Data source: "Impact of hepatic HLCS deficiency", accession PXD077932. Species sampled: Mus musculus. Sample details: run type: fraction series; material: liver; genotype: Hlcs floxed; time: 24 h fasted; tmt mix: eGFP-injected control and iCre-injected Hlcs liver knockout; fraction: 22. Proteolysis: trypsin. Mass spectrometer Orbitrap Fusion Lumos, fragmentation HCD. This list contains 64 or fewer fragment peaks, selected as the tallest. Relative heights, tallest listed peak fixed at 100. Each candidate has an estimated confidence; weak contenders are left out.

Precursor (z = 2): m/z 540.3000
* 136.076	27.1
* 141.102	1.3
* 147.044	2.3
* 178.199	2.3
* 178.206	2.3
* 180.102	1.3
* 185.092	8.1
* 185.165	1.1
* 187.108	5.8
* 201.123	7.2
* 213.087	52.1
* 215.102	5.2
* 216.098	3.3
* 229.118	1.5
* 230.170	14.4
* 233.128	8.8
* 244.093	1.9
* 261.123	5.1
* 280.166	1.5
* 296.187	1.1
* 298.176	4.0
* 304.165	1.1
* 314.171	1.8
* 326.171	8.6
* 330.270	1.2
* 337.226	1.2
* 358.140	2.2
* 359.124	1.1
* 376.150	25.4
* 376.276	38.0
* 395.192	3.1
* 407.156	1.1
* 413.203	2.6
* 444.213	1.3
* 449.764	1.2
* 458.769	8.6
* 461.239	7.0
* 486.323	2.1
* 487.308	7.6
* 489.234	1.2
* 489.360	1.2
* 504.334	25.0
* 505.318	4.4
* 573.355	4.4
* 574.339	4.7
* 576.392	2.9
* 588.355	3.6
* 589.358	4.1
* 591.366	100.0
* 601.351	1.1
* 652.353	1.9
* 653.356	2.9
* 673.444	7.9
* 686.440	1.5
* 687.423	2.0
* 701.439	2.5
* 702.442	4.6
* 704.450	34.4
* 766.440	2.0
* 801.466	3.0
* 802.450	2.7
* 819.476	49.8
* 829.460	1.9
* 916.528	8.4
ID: YPDISQK(+229.16) (99%)
Formula: C46[13C]4H79N10[15N]O15
Theoretical neutral mass: 1078.5862 Da
Precursor mass error: -0.7 ppm
Cleavages seen: 6 of 6
Taxon: Mus musculus
Order not fixed by the main ion series: none
Interpreted peaks:
y3	591.366
internal PD	213.087
y5	819.476
y1	376.276
y4	704.450
Imm-Y	136.076
b3	376.150
y2	504.334
whole tag	230.170
a2	233.128
y6++	458.769
internal PDI	326.171
y6	916.528
internal PD-CO	185.092
y2-NH3	487.308
internal IS	201.123
a4	461.239
b2	261.123
y3-NH3	574.339
y3-H2O	573.355
internal SQ	216.098
y5-H2O	801.466
y5-NH3	802.450
internal PDIS	413.203
b3-H2O	358.140
y2-H2O	486.323
y4-NH3	687.423
internal DI	229.118
y4-H2O	686.440
y6-H2O++	449.764
b4	489.234